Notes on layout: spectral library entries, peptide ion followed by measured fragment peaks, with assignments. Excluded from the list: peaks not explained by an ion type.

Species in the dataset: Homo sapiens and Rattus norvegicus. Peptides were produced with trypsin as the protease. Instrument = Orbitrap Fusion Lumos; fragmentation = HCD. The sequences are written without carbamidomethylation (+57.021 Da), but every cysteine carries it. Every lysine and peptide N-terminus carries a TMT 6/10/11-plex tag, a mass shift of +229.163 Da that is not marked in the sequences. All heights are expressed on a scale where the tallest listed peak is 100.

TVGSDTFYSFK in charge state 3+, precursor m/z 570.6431
1. 120.082;100 <F immonium>
2. 136.077;91 <Y immonium>
3. 689.371;80 <b5>
4. 610.380;74 <y3>
5. 790.419;56 <b6>
6. 376.278;53 <y1>
7. 523.348;48 <y2>
8. 772.409;33 <b6-H2O>
9. 230.172;23 <tag ion>
10. 773.451;22 <y4>
11. 909.494;19 <a7>
12. 937.489;19 <b7>
13. 430.289;16 <b2>
14. 331.220;15 <b1>
15. 487.311;14 <b3>
16. 574.343;13 <b4>
17. 762.424;12 <a6>
18. 223.109;7 <int YS-CO>
19. 919.478;6 <b7-H2O>
20. 755.434;4 <y4-H2O>
21. 402.294;4 <a2>
22. 592.370;4 <y3-H2O>
23. 546.348;4 <a4>
24. 556.332;3 <b4-H2O>
25. 251.104;3 <int YS>
26. 671.362;3 <b5-H2O>
27. 303.225;3 <a1>
28. 262.178;2 <y2++>
29. 412.279;2 <b2-H2O>
30. 359.251;1 <y1-NH3>
Confidence: 99%

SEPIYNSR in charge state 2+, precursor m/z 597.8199
1. 749.399;100 <y6>
2. 446.248;91 <b2>
3. 656.386;83 <b4>
4. 230.172;73 <tag ion>
5. 136.077;60 <Y immonium>
6. 175.120;48 <y1>
7. 543.301;40 <b3>
8. 628.391;38 <a4>
9. 418.253;34 <a2>
10. 317.204;33 <b1>
11. 819.451;22 <b5>
12. 158.094;21 <y1-NH3>
13. 245.126;20 <y2-NH3>
14. 359.170;20 <y3-NH3>
15. 211.146;19 <int PI>
16. 183.151;18 <int PI-CO>
17. 791.455;16 <a5>
18. 732.371;16 <y6-NH3>
19. 262.153;16 <y2>
20. 289.209;15 <a1>
21. 522.234;14 <y4-NH3>
22. 539.261;14 <y4>
23. 278.116;13 <int YN>
24. 588.818;12 <prec-H2O++>
25. 933.495;12 <b6>
26. 878.443;10 <y7>
27. 488.254;9 <int PIYN>
28. 376.196;9 <y3>
29. 374.210;9 <int PIY>
30. 112.088;8 <R-NH3 immonium>
31. 202.084;7 <int NS>
32. 428.237;6 <b2-H2O>
33. 731.388;6 <y6-H2O>
34. 365.148;6 <int YNS>
35. 860.433;5 <y7-H2O>
Confidence: 99%

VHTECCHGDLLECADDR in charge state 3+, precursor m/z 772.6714
1. 110.072;100 <H immonium>
2. 290.148;84 <y2>
3. 175.120;71 <y1>
4. 230.172;43 <tag ion>
5. 991.458;40 <y8>
6. 329.241;37 <b1>
7. 663.286;36 <b9++>
8. 1163.507;35 <y10>
9. 466.301;33 <b2>
10. 696.393;21 <b4>
11. 133.044;21 <C(cam) immonium>
12. 301.246;20 <a1>
13. 856.424;19 <b5>
14. 988.461;19 <a6>
15. 878.373;18 <y7>
16. 636.245;18 <y5>
17. 567.349;16 <b3>
18. 765.288;15 <y6>
19. 310.117;13 <y5-NH3++>
20. 828.430;12 <a5>
21. 1016.457;11 <b6>
22. 158.094;11 <y1-NH3>
23. 1106.486;11 <y9>
24. 273.121;11 <y2-NH3>
25. 348.700;10 <b4++>
26. 275.173;10 <b3-H2O++>
27. 428.716;9 <b5++>
28. 195.089;9 <int HG>
29. 290.083;9 <int EC>
30. 239.116;9 <int HT>
31. 339.695;8 <b4-H2O++>
32. 438.306;7 <a2>
33. 270.103;7 <int CH-CO>
34. 619.218;7 <y5-NH3>
35. 284.178;7 <b3++>
36. 476.214;6 <y4>
37. 577.261;6 <b7++>
38. 298.099;6 <int CH>
39. 272.072;6 <int EC-H2O>
40. 347.105;6 <int CAD>
41. 286.142;6 <int GDL>
42. 668.397;6 <a4>
43. 388.149;5 <y3-NH3>
44. 549.339;5 <b3-H2O>
45. 1300.569;5 <y11>
46. 719.829;5 <b10++>
47. 233.654;5 <b2++>
48. 112.088;5 <R-NH3 immonium>
49. 405.176;5 <y3>
Confidence: 99%